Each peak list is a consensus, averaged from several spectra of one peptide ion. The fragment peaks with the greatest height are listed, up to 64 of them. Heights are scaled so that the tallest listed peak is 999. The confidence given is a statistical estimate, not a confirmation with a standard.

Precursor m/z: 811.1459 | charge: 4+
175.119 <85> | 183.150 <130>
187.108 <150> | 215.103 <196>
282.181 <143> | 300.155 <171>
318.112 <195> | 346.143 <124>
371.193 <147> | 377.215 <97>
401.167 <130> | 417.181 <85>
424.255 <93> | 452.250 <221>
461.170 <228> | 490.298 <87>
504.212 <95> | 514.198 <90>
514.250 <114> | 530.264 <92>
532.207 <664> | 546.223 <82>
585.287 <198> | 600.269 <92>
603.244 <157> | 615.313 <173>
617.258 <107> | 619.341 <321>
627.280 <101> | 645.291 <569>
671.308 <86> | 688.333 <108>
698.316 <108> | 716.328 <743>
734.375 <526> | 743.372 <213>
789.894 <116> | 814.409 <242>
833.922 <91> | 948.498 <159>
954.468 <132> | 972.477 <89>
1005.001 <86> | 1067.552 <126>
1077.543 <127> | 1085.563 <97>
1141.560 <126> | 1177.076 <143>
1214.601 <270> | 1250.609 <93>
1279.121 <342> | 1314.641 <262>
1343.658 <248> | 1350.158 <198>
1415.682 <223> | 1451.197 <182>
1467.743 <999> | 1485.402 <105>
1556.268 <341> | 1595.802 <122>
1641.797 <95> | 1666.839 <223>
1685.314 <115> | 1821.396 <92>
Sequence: NPIAM(ox)AAGFAC(cam)LNEVAQPGVHETLDELTTR (almost certain)
Molecular formula: C138H221N39O47S2
Monoisotopic mass: 3240.5543 Da
Cleavages seen: 18 of 29
Protein match: Glutamate-1-semialdehyde 2,1-aminomutase (hemL, P23893)
Taxon: Escherichia coli
Stretches of unproven order: N1-M5, C11-L12, N13-V15, P18-V20, T23-L24
Assignments:
- 175.12: y1 +R
- 377.22: y3 +TT
- 490.30: y4 +L
- 619.34: y5 +E
- 734.38: y6 +D
- 948.50: y8 +TL
- 1077.54: y9 +E
- 1214.60: y10 +H
- 1467.74: y13 +PGV
- 1595.80: y14 +Q
- 1666.84: y15 +A
- 833.92: y15^2+
- 1005.00: y18^2+ +NEV
- 1141.56: y20^2+ +C(cam)L
- 1177.08: y21^2+ +A
- 1250.61: y22^2+ +F
- 1279.12: y23^2+ +G
- 1314.64: y24^2+ +A
- 1350.16: y25^2+ +A
- 530.26: y9-H2O^2+
- 789.89: y14-NH3^2+
- 282.18: int(PIA)
- 300.16: int(EVA)

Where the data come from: The origin of the sample is Escherichia coli. The technique used to fragment the peptides was HCD.